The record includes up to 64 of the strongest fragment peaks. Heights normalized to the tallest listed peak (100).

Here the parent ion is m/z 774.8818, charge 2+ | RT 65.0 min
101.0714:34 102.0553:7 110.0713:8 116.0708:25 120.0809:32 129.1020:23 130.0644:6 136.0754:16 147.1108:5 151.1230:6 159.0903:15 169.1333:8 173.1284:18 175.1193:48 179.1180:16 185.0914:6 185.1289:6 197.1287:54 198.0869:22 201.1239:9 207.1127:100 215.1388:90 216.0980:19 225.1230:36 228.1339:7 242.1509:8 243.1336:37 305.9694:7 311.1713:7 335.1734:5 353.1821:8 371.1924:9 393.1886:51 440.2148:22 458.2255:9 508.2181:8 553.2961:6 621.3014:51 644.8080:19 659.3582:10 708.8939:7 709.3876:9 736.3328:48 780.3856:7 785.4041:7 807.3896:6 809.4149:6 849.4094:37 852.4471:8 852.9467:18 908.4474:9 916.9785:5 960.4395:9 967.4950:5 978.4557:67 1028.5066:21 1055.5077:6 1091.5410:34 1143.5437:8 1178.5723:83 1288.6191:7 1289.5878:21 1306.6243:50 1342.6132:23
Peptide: (ac)-TVQSLEIDLDSMR 55%
Precursor neutral mass: 1547.749 Da
Marked peaks: 215.1388 = a2, 1178.5723 = y10, 978.4557 = y8, 393.1886 = y3, 621.3014 = y5, 1306.6243 = y11, 175.1193 = y1, 736.3328 = y6, 243.1336 = b2, 849.4094 = y7, 225.1230 = b2-H2O, 1091.5410 = y9, 101.0714 = immonium Q, 116.0708 = a1, 198.0869 = int. QS-H2O, 440.2148 = b4-H2O, 644.8080 = y11-H2O(2+), 216.0980 = int. QS, 173.1284 = int. SL-CO, 960.4395 = y8-H2O, 371.1924 = b3, 201.1239 = int. SL, 458.2255 = b4, 353.1821 = b3-H2O, 508.2181 = y4, 228.1339 = int. VQ, 102.0553 = immonium E, 1288.6191 = y11-H2O, 553.2961 = b5-H2O

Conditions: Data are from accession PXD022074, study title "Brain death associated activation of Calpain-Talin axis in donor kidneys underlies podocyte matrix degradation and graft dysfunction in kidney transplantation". In terms of species, the sample is from Homo sapiens. Sample conditions: run type: fraction series; material: kidney cortex biopsy, pooled; fraction: gel slice 14. The enzyme used for digestion was trypsin. Instrument of acquisition: Q Exactive HF.